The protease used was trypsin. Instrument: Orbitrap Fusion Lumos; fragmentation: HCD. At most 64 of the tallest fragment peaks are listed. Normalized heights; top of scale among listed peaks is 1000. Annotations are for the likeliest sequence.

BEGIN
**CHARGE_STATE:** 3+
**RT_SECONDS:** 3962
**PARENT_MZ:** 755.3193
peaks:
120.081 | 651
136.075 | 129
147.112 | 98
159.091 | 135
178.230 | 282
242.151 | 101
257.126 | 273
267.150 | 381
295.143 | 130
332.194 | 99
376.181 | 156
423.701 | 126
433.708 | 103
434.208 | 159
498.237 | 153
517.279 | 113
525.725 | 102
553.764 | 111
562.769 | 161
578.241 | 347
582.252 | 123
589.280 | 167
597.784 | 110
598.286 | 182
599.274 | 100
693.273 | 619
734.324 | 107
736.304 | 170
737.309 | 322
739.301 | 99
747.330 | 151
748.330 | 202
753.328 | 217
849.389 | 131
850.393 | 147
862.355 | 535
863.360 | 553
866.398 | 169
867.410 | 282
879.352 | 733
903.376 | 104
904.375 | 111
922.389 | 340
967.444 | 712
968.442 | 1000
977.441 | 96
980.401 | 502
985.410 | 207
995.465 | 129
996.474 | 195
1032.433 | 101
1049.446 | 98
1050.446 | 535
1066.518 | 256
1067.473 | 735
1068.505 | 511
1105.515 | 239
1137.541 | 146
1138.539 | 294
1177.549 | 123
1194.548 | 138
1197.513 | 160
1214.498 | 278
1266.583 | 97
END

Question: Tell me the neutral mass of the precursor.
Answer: The neutral mass is 2262.936 Da, from (m/z − 1.00728) × 3.

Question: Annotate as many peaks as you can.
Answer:
  147.11 y1
  376.18 y3
  578.24 y5
  693.27 y6
  879.35 y7
  980.40 y8
  1214.50 y10
  737.31 y12++
  985.41 y17++
  295.14 b2
  734.32 b6
  922.39 b8
  1050.45 b9
  525.73 b9++
  1197.51 b10
  904.38 b8-H2O
  1032.43 b9-H2O
  267.15 a2
  120.08 F immonium
  159.09 W immonium

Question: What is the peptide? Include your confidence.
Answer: {"FFTSHNGMQFSTWDSDNDK": "firm, 99%"}

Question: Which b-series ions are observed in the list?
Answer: b2, b6, b8, b9 and b10.